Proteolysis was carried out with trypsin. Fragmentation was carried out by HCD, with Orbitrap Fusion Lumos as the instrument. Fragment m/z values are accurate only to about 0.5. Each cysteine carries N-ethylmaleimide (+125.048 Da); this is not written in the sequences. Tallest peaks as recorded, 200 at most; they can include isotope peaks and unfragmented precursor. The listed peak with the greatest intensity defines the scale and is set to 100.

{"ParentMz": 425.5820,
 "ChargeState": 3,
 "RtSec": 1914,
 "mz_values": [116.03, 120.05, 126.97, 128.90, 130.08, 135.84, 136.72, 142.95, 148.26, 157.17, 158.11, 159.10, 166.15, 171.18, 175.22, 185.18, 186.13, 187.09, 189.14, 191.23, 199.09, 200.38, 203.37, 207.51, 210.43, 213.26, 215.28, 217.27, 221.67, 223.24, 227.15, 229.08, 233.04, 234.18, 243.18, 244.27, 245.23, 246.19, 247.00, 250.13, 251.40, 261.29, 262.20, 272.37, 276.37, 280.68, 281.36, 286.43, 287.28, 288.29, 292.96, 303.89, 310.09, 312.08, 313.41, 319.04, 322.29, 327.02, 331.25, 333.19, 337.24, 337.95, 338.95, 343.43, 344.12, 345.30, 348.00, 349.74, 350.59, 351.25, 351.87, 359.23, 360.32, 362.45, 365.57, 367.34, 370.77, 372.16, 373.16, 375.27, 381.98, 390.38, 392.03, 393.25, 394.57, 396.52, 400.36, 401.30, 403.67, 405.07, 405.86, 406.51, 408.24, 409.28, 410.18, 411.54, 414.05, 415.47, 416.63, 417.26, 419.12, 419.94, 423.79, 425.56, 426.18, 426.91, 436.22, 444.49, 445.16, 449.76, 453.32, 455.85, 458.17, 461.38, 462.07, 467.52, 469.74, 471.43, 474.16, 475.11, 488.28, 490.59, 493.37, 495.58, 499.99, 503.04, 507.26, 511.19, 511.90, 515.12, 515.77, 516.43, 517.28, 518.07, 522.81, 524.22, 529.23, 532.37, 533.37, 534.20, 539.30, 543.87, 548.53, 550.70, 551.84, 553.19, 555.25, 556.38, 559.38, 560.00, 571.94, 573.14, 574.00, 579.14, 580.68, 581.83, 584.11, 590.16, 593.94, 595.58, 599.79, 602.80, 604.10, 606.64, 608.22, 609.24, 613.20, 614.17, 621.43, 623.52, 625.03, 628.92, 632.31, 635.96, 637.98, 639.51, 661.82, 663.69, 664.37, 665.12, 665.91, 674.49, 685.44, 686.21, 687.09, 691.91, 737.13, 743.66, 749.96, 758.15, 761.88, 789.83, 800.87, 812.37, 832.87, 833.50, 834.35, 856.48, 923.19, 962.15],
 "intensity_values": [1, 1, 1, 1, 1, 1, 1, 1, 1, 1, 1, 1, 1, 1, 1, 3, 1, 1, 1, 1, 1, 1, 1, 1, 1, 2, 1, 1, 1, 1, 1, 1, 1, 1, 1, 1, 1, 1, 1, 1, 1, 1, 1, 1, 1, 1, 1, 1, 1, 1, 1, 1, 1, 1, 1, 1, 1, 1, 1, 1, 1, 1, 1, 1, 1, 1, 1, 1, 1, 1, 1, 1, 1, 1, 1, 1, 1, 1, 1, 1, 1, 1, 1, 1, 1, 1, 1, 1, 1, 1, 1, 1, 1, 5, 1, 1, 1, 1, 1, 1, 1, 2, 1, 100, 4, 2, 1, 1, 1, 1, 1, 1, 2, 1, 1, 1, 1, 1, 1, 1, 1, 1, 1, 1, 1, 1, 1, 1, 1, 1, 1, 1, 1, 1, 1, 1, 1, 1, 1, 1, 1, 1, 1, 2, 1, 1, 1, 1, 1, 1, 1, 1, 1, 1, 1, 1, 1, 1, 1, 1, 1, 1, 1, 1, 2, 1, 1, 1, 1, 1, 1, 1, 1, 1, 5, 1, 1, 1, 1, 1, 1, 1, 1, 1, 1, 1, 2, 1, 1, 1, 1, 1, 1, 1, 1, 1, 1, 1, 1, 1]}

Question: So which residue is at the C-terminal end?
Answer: Arginine, R.

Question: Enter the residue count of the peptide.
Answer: Residues: 10.

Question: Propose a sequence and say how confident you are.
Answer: RREFLDVLAR
P(correct): 99%

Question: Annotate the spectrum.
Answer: {"120.05": "imm F", "158.11": "y_1-NH3", "175.22": "y_1", "221.67": "b_3 2+", "359.23": "y_3", "409.28": "b_6 2+", "419.94": "precursor-H2O 3+", "458.17": "y_4", "515.12": "b_8 2+", "550.70": "b_9 2+", "573.14": "y_5", "686.21": "y_6", "687.09": "y_6 isotope"}

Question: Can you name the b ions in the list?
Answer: b3, b6, b8 and b9.

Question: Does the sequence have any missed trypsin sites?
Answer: Cleavage was missed after R1 and R2, for a total of 2.

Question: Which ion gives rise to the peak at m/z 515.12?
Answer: The signal at m/z 515.12 is annotated b_8 2+: the first 8 residues (RREFLDVL), charge 2+.